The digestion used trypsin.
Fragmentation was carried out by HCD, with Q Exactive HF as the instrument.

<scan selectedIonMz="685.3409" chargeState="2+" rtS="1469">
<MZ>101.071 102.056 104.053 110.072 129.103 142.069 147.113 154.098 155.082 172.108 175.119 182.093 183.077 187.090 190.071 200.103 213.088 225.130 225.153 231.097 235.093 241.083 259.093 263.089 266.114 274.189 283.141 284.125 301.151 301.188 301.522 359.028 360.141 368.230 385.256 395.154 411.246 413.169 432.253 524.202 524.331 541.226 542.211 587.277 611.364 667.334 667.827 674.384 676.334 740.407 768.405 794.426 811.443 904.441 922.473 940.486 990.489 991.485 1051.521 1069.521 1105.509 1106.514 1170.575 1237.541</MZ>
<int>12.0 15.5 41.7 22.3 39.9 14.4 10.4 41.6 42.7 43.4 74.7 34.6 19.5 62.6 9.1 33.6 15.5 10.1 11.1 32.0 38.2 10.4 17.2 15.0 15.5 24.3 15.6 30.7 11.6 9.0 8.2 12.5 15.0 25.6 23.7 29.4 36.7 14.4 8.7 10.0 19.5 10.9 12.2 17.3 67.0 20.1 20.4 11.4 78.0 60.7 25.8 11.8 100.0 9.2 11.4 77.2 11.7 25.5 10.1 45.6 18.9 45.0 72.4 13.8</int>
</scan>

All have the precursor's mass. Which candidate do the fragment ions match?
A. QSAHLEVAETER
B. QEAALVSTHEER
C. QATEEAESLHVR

It's C: QATEEAESLHVR. Count the b and y ions that match: 1 for A, 1 for B and 12 for C.

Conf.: confident, 99%
Labelled peaks:
ion	m/z
a1	101.07
immonium E	102.06
immonium H	110.07
a2	172.11
y1	175.12
b2-H2O	182.09
b2-NH3	183.08
b2	200.10
int TE-H2O	213.09
int TE	231.10
int EE-H2O	241.08
int EE	259.09
y2	274.19
b3-H2O	283.14
b3-NH3	284.13
b3	301.15
int TEE	360.14
y3	411.25
b4-NH3	413.17
y4	524.33
b5-H2O	541.23
b5-NH3	542.21
y5	611.36
precursor-H2O^2	676.33
y6	740.41
y7	811.44
y8-H2O	922.47
y8	940.49
y9-H2O	1051.52
y9	1069.52
y10	1170.58